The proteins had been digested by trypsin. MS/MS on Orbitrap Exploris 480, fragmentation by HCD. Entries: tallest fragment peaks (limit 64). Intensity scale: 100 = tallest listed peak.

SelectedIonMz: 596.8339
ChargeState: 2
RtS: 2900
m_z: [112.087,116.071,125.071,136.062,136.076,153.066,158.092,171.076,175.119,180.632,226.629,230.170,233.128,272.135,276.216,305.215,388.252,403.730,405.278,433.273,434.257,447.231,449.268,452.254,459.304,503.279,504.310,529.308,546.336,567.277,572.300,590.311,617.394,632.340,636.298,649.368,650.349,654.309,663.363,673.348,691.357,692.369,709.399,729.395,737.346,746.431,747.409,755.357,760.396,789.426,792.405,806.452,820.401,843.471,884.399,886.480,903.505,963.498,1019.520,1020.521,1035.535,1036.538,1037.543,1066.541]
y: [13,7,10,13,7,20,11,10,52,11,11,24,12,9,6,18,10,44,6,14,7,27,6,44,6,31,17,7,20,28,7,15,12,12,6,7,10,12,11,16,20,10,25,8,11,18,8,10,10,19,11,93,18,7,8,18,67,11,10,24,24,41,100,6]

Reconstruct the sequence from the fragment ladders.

At charge 2+, a precursor m/z of 596.8339 gives a neutral mass of 1191.653 Da.

The y series goes from the C-terminus, and its starting value is water plus a proton (19.018):
y1 175.119: +156.101 = R
y? 447.231: +272.112 = a gap that this step does not resolve
y? 760.396: +313.165 = a gap that this step does not resolve
Final y -> MH+: 432.26 = Q with the terminal +304.21

Reading the b ions from the N-terminus, with a proton (1.007) as the start:
b1 433.273: +432.266 = Q with the terminal +304.21
b2 504.310: +71.037 = A
b3 617.394: +113.084 = L/I
b4 746.431: +129.037 = E

Result: [+304.2071]-QALE[272.112 Da]R, incomplete where a mass is shown. L is written for L/I.

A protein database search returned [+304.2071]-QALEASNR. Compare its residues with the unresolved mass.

Gap 272.112 -> ASN (272.112)
The whole peptide comes to 1191.653 Da, against 1191.653 measured.

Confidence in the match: confident, 98%
Assigned peaks:
| m/z | ion |
|---|---|
| 112.087 | imm. R-17 |
| 158.092 | y1-17 |
| 175.119 | y1 |
| 272.135 | y2-17 |
| 305.215 | tag ion |
| 405.278 | a1 |
| 433.273 | b1 |
| 447.231 | y4 |
| 504.310 | b2 |
| 617.394 | b3 |
| 746.431 | b4 |
| 760.396 | y7 |